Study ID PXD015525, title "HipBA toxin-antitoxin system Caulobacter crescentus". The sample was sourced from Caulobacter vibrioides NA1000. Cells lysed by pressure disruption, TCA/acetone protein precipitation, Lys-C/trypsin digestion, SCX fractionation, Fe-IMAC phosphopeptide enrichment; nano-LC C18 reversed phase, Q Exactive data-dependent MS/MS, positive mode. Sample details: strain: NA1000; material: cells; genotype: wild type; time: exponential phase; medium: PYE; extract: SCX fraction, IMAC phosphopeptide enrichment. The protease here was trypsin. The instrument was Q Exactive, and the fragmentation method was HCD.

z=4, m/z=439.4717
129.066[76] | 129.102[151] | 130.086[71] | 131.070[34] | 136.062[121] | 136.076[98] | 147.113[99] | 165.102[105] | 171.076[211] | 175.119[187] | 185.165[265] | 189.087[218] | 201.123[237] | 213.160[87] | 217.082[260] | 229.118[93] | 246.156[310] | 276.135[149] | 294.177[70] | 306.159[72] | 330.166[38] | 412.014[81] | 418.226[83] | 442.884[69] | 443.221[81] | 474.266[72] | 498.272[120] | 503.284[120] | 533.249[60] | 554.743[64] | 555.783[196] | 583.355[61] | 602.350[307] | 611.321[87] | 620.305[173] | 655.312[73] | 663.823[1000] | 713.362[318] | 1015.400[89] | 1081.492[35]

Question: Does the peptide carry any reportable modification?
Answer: No reportable modification.

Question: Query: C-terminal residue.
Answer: That is arginine (R).

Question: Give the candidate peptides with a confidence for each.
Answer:
  TDLVSEDDLRHVEAR, very high, 99%

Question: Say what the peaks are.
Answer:
- y1, 175.12
- y2, 246.16
- y4, 474.27
- y5, 611.32
- y7³⁺, 294.18
- y8²⁺, 498.27
- y9²⁺, 555.78
- y10²⁺, 620.31
- y11²⁺, 663.82
- y11³⁺, 442.88
- y12²⁺, 713.36
- b2, 217.08
- b3, 330.17
- y11-NH3²⁺, 655.31
- a2, 189.09
- LV-CO internal, 185.17
- DL-CO internal, 201.12
- LV internal, 213.16
- DL internal, 229.12
- y11³⁺ 13C, 443.22

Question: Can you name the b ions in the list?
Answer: b2 and b3.

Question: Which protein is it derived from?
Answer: Low-affinity zinc transport protein (CCNA_00323, A0A0H3C3B1), residues 163 to 177.

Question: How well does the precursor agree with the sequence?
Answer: Error in ppm: -1.0 (calculated m/z 439.4721).